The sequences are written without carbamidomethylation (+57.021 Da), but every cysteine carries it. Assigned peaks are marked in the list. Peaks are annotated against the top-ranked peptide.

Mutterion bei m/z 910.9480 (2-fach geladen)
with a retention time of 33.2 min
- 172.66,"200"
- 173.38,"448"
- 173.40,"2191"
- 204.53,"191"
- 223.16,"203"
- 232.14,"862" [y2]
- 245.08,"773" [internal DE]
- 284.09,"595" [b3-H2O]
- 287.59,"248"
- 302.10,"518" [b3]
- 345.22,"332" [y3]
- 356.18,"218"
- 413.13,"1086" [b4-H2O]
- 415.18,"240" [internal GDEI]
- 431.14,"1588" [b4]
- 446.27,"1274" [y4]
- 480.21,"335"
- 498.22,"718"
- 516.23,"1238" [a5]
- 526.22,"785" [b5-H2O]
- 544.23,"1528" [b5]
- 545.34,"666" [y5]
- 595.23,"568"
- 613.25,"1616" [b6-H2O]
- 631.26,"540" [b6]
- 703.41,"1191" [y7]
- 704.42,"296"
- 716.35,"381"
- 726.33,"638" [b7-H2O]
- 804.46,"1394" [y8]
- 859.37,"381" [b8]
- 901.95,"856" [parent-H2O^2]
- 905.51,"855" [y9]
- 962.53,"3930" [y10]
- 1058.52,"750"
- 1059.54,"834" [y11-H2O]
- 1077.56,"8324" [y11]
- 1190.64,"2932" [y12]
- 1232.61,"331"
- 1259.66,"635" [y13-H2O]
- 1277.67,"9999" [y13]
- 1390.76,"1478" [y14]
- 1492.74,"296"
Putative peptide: EGDEISIDGTTGTVTLGR
Probability: 99%
Mods: none | Chemical formula: C74H125N21O32 | Error: +0.8 ppm | From protein: Pyruvate, phosphate dikinase (ppdK, A0A0D8FS54) | Residues: 490-507 | Species: Ferrimicrobium acidiphilum | Precursor neutral mass: 1819.881 Da | Order not fixed by the main ion series: E1-D3, G12-T13, G17-R18

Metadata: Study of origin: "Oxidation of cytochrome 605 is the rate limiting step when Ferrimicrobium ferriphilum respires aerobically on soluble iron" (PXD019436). The sample comes from Ferrimicrobium acidiphilum DSM 19497. The sample: run type: fraction series; strain: DSM 19497; material: cells; fraction: basic reverse phase fraction 06. enzyme=trypsin. Mass spectrometer Orbitrap Fusion, fragmentation HCD.